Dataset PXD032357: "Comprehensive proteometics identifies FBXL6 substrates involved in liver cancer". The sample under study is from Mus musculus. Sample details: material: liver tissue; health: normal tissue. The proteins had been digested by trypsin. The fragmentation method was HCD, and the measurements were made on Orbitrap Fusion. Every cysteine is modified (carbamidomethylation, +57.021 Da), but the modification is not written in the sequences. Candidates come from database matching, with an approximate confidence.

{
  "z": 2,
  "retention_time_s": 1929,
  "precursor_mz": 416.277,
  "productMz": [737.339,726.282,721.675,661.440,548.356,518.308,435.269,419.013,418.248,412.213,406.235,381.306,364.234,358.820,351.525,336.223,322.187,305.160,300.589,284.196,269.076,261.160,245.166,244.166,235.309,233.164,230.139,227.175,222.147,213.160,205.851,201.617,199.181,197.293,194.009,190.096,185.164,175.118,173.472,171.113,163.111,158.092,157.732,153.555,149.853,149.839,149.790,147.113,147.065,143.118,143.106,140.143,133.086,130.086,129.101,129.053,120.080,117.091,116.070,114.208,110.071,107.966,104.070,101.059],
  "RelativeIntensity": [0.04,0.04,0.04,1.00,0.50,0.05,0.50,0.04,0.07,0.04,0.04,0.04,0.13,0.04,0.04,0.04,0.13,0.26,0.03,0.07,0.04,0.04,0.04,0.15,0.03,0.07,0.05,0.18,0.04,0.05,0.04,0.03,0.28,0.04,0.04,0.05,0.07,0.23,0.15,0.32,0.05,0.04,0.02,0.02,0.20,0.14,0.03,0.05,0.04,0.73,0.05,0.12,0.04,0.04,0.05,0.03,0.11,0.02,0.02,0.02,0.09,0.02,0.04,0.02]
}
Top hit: AVLIIFR, 50%; else AVLLLFR, 50%
Measured neutral mass: 830.539 Da
Assigned peaks for the leading candidate:
imm. F: 120.080
a2+: 143.118
y1-NH3+: 158.092
b2+: 171.113
y1+: 175.118
internal-VL-CO: 185.164
internal-LI-CO: 199.181
internal-VL: 213.160
internal-LI: 227.175
internal-IF-CO: 233.164
internal-IF: 261.160
b3+: 284.196
y2-NH3+: 305.160
y2+: 322.187
y3-NH3+: 418.248
y3+: 435.269
y4+: 548.356
y5+: 661.440